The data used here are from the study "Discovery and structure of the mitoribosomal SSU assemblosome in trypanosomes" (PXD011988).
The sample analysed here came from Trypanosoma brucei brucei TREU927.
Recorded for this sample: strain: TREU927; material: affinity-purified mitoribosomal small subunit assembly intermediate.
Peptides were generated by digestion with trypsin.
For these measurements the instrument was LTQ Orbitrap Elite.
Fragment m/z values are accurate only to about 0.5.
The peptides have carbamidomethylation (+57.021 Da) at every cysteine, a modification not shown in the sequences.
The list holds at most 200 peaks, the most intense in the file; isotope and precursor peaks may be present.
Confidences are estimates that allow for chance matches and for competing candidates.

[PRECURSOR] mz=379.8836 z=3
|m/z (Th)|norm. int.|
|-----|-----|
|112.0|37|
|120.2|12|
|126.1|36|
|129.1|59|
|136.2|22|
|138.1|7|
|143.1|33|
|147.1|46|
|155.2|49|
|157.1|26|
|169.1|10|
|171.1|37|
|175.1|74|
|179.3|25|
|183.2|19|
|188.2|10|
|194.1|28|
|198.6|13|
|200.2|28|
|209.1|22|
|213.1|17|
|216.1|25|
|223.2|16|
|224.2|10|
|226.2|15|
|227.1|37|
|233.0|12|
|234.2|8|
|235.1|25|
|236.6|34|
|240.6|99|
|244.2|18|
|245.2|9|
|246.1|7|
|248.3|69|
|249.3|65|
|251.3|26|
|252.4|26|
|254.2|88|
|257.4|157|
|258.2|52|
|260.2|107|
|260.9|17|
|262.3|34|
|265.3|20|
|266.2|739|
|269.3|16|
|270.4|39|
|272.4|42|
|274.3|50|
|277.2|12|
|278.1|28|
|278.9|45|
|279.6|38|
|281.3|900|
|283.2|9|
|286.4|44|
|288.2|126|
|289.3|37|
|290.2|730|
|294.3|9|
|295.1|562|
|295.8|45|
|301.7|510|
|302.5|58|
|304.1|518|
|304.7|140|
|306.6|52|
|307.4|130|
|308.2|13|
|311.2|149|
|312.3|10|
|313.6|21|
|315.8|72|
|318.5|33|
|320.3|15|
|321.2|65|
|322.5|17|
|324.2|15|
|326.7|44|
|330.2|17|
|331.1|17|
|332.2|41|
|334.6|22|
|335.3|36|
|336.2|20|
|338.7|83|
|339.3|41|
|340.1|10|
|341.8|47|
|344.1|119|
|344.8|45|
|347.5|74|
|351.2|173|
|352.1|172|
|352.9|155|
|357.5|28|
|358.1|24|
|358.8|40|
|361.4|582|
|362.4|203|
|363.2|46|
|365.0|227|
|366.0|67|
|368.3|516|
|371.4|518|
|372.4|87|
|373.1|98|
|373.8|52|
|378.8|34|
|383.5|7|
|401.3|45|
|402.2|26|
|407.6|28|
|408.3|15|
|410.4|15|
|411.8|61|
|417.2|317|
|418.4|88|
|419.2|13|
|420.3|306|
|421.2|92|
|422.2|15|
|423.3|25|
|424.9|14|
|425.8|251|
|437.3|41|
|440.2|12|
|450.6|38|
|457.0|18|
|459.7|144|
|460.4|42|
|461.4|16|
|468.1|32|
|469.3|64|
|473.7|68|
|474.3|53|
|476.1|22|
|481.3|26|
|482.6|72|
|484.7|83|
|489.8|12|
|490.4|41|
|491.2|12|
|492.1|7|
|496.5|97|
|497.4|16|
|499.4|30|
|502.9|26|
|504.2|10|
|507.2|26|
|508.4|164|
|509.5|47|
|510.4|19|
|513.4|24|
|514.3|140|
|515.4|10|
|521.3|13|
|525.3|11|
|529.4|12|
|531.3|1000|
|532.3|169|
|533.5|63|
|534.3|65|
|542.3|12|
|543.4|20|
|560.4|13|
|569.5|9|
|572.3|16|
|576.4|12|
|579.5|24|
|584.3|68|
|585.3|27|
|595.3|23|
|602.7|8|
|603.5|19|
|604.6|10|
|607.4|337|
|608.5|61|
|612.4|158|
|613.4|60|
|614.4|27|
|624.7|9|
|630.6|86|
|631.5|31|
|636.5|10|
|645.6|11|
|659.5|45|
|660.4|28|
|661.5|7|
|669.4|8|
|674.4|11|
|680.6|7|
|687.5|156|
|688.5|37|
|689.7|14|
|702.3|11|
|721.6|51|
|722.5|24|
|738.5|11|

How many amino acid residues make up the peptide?
Residue count: 10.

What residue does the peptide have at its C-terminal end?
R (arginine).

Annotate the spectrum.
531.3	y4
266.2	y4++
290.2	b3-H2O
361.4	b7++
304.1	b6++
607.4	b6
417.2	y3
425.8	b8++
532.3	y4 iso1
508.4	b5
514.3	y4-NH3
288.2	y2
175.1	y1
608.5	b6 iso1
509.5	b5 iso1
251.3	b2
515.4	y4-NH3 iso1

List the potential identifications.
IHGLSVNEIR
P(correct): 99%